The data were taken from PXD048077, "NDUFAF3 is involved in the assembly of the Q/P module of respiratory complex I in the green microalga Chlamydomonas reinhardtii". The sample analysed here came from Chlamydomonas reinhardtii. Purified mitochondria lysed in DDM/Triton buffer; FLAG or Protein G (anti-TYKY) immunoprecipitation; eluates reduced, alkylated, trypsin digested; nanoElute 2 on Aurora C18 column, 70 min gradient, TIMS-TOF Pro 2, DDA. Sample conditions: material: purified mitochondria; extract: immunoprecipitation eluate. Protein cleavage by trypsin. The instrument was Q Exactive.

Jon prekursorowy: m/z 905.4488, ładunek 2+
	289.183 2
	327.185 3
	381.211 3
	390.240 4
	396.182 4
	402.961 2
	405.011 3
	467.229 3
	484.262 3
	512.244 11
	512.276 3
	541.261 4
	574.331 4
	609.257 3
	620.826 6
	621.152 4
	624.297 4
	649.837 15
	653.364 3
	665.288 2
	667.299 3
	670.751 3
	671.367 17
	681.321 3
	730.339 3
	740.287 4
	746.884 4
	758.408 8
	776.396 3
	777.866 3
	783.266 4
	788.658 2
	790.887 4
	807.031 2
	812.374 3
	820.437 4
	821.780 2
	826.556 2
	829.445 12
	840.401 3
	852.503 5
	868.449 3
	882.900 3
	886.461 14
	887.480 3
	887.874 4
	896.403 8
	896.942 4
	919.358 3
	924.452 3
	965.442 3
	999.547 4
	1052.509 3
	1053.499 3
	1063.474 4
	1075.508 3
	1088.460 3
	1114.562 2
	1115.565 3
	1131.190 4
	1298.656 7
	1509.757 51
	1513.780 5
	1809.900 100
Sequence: TAGAPNPSDLGASPPSTAAK
P(correct): 99%
Not ruled out: none found
Modified residues: none; Chemical formula: C76H124N22O29; Share of listed intensity explained: 65%; Bonds covered: 11 of 19; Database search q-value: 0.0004; Protein match: type II protein arginine methyltransferase (CHLRE_13g584700v5, A0A2K3D0M3); Position in protein: 82-101; Protein's organism: Chlamydomonas reinhardtii; Measured neutral mass: 1808.883 Da; Order taken from the database: T1-G3, P5-N6, P7-S8, P14-S16, A18-K20
What each peak is: {"289.183": "y3", "390.240": "y4", "512.244": "b6", "541.261": "internal PSDLGA", "624.297": "internal PNPSDL", "649.837": "y14²⁺", "653.364": "y7-H2O", "671.367": "y7", "758.408": "y8", "790.887": "y17²⁺", "829.445": "y9", "868.449": "y10-H2O", "886.461": "y10", "896.942": "precursor-NH3²⁺", "924.452": "b10", "999.547": "y11", "1052.509": "b12", "1114.562": "y12", "1298.656": "y14", "1509.757": "y16", "1809.900": "precursor"}